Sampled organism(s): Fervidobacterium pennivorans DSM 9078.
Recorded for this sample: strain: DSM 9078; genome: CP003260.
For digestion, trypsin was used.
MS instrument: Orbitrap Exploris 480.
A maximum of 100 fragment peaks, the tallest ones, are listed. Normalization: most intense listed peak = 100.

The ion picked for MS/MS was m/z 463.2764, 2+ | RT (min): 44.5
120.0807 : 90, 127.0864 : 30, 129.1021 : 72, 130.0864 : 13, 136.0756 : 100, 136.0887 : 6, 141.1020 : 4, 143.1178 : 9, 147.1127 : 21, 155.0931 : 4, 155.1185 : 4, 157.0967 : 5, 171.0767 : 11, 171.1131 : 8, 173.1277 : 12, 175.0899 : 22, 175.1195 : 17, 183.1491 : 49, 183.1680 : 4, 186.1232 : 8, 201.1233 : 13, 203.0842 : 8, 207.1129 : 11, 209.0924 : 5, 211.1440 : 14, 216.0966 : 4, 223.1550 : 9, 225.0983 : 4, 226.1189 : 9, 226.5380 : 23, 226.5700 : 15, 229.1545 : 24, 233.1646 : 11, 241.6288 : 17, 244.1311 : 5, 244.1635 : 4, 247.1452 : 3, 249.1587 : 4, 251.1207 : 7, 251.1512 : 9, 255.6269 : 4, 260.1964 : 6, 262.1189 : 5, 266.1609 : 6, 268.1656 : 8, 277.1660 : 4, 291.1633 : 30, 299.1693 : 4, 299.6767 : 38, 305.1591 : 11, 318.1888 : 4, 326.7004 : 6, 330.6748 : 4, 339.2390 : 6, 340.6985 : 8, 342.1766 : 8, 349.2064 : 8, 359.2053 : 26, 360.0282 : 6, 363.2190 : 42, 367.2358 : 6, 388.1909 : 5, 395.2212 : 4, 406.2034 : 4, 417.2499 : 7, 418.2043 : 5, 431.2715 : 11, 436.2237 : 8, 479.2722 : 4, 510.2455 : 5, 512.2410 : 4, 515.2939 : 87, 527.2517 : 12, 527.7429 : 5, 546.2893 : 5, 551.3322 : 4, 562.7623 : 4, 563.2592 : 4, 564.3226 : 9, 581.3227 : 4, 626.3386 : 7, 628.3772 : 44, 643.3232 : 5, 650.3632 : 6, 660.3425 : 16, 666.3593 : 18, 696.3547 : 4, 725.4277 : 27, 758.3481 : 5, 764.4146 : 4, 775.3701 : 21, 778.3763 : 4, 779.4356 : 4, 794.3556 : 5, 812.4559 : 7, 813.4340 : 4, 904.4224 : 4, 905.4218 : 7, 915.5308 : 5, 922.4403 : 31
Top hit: LSPLGVPSR
Probability correct: 0.99
Molecular formula: C41H72N12O12; Theoretical neutral mass: 924.5393 Da; Matched intensity: 22%; Backbone bonds with an ion: 6 of 8; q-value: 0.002; From protein: DNA-directed RNA polymerase subunit beta (rpoB, H9UF09); Taxon: Fervidobacterium pennivorans; Precursor neutral mass: 924.538 Da; Termini: one end was not made by the enzyme; Stretches of unproven order: G5-V6, P7-S8
Fragment annotation: y(1) = 175.1195; y(3) = 359.2053; y(5) = 515.2939; y(6) = 628.3772; y(7) = 725.4277; y(7)++ = 363.2190; y(8) = 812.4559; b(2) = 201.1233; y(3)-NH3 = 342.1766; a(2) = 173.1277; internal PLG = 268.1656; internal PLGV = 367.2358